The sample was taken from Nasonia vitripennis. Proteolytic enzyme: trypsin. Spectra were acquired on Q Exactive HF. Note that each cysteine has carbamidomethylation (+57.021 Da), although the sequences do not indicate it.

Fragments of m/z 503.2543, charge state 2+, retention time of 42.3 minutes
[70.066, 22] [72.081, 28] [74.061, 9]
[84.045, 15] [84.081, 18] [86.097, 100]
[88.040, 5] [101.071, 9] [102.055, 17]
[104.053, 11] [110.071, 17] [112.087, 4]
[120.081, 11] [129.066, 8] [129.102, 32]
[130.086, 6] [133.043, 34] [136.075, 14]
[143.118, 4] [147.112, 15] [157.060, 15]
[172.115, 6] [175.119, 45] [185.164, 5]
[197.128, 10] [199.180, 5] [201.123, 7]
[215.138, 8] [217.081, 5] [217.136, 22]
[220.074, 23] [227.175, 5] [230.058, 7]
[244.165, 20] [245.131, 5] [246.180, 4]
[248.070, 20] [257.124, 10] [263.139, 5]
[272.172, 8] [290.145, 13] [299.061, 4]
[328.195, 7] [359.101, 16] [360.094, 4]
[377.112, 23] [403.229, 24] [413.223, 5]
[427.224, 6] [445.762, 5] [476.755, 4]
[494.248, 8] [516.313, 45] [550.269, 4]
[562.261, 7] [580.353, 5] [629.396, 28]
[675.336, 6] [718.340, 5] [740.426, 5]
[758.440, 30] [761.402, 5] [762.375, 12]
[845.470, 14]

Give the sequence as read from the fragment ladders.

The neutral mass of the precursor (m/z 503.2543, 2+) is 1004.494 Da.

y series, read from the C-terminus, beginning at water plus a proton (19.018):
y1 175.119: +156.101 = R
y2 290.145: +115.026 = D
y3 403.229: +113.084 = L/I
y4 516.313: +113.084 = L/I
y5 629.396: +113.083 = L/I
y6 758.440: +129.044 = E
y7 845.470: +87.030 = S
How far from the last y ion to MH+? 160.03 = C(+57.02)

Take a proton (1.007) as the start and read the b series from the N-terminus:
b2 248.070: +247.063 = a gap that could be C(+57.02) + S
b3 377.112: +129.042 = E

We match the spectrum to CSEILLDR, calculated mass 1004.496 Da. The steps do not tell L from I, so the letters chosen there are not shown by the ladders.

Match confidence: 99%
Peak identities: 86.097 imm L/I; 516.313 y4; 175.119 y1; 133.043 a1; 758.440 y6; 629.396 y5; 403.229 y3; 377.112 b3; 220.074 a2; 248.070 b2; 102.055 imm E; 359.101 b3-H2O; 84.045 imm E-H2O; 845.470 y7; 290.145 y2; 494.248 precursor-H2O++; 230.058 b2-H2O; 740.426 y6-H2O; 88.040 imm D; 199.180 int. IL-CO; 217.081 int. SE; 227.175 int. IL; 112.087 imm R-NH3